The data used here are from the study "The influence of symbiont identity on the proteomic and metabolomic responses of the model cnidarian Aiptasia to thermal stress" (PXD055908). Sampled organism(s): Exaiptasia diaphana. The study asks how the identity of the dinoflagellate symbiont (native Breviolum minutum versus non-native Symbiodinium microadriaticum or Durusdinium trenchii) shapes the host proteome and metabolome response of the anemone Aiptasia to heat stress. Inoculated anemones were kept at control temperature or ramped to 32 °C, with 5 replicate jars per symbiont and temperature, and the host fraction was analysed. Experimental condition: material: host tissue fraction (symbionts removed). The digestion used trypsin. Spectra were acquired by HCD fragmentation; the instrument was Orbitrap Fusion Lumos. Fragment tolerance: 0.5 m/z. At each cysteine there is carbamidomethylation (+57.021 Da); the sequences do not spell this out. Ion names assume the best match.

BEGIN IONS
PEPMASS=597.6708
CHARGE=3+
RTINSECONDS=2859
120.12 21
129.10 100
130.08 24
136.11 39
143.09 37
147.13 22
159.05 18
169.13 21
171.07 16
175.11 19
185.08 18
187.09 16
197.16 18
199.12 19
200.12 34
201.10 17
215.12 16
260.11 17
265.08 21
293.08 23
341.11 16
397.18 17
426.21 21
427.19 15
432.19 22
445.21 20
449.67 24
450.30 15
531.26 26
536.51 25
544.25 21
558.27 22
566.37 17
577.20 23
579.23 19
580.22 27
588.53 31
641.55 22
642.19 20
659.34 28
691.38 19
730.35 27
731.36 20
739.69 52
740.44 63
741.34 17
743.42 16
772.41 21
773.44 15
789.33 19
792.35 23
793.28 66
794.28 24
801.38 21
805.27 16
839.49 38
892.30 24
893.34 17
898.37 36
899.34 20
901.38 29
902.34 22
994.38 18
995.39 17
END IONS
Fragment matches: 129.10 y1-H2O; 147.13 y1; 185.08 b2; 536.51 y15+++; 577.20 y5; 642.19 y12++; 691.38 y13++; 739.69 y14++; 805.27 y7; 839.49 y16++
First choice: LAKPVLGGLHDIAQACK [0.90]
Molecular formula: C79H135N23O22S; Monoisotopic mass: 1789.9873 Da; Cleavages seen: 8 of 16; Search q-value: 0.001; Precursor neutral mass: 1789.991 Da; Residues whose order the peaks leave open: L6-H10, D11-I12, A13-C16